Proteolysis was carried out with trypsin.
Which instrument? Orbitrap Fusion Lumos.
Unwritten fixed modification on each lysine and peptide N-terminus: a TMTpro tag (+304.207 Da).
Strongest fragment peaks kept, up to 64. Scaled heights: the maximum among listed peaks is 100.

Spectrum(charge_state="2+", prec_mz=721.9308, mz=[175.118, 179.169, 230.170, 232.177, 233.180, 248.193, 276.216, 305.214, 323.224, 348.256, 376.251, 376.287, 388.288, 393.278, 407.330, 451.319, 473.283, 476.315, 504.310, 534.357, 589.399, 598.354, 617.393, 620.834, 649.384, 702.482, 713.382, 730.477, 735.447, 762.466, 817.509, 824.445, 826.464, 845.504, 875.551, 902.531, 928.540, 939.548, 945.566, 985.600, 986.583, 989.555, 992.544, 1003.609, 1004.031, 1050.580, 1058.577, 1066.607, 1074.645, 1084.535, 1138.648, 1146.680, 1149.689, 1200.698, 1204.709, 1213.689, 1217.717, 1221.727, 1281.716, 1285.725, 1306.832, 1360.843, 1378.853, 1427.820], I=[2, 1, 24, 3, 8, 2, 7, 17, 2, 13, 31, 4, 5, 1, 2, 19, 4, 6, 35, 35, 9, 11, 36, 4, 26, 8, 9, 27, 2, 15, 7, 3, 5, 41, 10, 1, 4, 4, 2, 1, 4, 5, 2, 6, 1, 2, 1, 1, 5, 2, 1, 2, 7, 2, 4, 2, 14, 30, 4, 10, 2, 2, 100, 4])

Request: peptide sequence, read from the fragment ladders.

Taking the precursor at m/z 721.9308 with its charge of 2+, we get a neutral mass of 1441.847 Da.

From a start of water plus a proton (19.018), the y ions read from the C-terminal end:
y1 451.319: +432.301 = K(+304.21)
y2 598.354: +147.035 = M(+15.99)
y3 713.382: +115.028 = D
y4 826.464: +113.082 = L/I
y5 939.548: +113.084 = L/I
Delta (MH+ - last y): 503.31 = perhaps A + Q, after taking off the terminal +304.21 (order unknown)

b ladder as read from the N-terminus, with a proton (1.007) as the base:
b1 376.251: +375.244 = A with the terminal +304.21
b2 504.310: +128.059 = Q
b3 617.393: +113.083 = L/I
b4 730.477: +113.084 = L/I
b5 845.504: +115.027 = D
b6 992.544: +147.040 = M(+15.99)
Difference between MH+ less water and the last b ion: 432.30 = K(+304.21)

The peptide AQLIDM[Oxidation]K is the match, with a theoretical mass of 1441.846 Da. These steps cannot tell L from I.

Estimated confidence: almost certain
Ion assignments:
  845.504 b5
  617.393 b3
  534.357 y2-CH4SO
  504.310 b2
  376.251 b1
  730.477 b4
  649.384 y3-CH4SO
  451.319 y1
  305.214 intact tag
  762.466 y4-CH4SO
  348.256 a1
  598.354 y2
  875.551 y5-CH4SO
  713.382 y3
  589.399 a3
  702.482 a4
  817.509 a5
  1003.609 y6-CH4SO
  476.315 a2
  826.464 y4
  928.540 b6-CH4SO
  939.548 y5
  992.544 b6
  1050.580 y6-NH3